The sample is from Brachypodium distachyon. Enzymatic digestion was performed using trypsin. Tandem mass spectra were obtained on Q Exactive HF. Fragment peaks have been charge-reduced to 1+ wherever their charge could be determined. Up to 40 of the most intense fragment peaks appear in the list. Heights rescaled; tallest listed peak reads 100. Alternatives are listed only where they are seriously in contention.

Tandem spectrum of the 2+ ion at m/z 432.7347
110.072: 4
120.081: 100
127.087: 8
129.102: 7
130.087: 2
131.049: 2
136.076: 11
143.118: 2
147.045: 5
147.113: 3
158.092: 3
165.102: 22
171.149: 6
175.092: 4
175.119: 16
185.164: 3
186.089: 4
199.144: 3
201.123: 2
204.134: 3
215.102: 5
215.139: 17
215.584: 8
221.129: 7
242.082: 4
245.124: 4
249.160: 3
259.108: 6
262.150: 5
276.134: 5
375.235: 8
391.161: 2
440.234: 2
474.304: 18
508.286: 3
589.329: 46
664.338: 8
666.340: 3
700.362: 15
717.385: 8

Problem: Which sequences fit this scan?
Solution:
- FQDVLSR (fairly confident)

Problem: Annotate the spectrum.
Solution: 120.081 (imm. F), 589.329 (y5), 474.304 (y4), 175.119 (y1), 700.362 (y6-NH3), 375.235 (y3), 717.385 (y6), 259.108 (b2-NH3), 262.150 (y2), 276.134 (b2), 215.102 (internal DV), 245.124 (y2-NH3), 158.092 (y1-NH3), 201.123 (internal LS), 391.161 (b3)